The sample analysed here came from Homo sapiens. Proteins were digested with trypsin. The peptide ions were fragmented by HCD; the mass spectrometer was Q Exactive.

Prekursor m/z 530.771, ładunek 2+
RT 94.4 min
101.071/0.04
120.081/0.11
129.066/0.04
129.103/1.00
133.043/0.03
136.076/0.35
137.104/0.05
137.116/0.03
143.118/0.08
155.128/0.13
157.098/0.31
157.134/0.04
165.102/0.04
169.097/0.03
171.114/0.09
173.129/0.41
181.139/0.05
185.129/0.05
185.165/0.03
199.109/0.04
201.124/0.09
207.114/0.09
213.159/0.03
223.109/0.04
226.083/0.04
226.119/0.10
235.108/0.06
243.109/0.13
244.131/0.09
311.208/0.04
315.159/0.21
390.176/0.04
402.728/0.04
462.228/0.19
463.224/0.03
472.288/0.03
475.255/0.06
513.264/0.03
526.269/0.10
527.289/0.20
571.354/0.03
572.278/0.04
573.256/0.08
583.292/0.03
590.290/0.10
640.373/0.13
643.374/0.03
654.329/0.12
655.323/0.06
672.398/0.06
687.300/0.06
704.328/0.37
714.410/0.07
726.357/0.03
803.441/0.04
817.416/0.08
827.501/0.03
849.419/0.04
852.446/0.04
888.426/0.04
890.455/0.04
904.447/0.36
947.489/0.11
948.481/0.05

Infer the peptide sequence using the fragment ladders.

A neutral mass of 1059.527 Da follows from the precursor at m/z 530.771 with charge 2+.

Take water plus a proton (19.018) as the start and read the y series from the C-terminus:
y1 155.128: +136.110 = K(+8.01)
y2 315.159: +160.031 = C(+57.02)
y3 462.228: +147.069 = F
y4 590.290: +128.062 = Q
y5 704.328: +114.038 = N
y6 817.416: +113.088 = L/I
y7 904.447: +87.031 = S
The gap from the last y ion to the whole peptide (MH+) is 156.09, which corresponds to possibly R, or G + V

From a start of one proton (1.007), the b ions read from the N-terminal end:
b(n) 157.098: +156.091 = possibly R, or G + V
b(n) 244.131: +87.033 = S

That gives <156.091>SLNQFC(cam)K(+8); these steps do not settle the rest. L is written for L/I.

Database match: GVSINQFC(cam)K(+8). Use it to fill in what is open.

156.091 Da is GV, whose residues add up to 156.090.
Whole peptide: calculated 1059.526 Da, measured 1059.527.

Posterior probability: 0.99
Peak labels: 129.103 (a2) | 173.129 (internal SI-28) | 704.328 (y5) | 904.447 (y7) | 157.098 (b2) | 315.159 (y2) | 462.228 (y3) | 243.109 (internal NQ) | 155.128 (y1) | 120.081 (F immonium) | 590.290 (y4) | 226.119 (b3-18) | 201.124 (internal SI) | 244.131 (b3) | 817.416 (y6) | 573.256 (y4-17) | 687.300 (y5-17) | 572.278 (y4-18) | 101.071 (Q immonium) | 390.176 (internal NQF) | 137.116 (y1-18) | 133.043 (C(cam) immonium)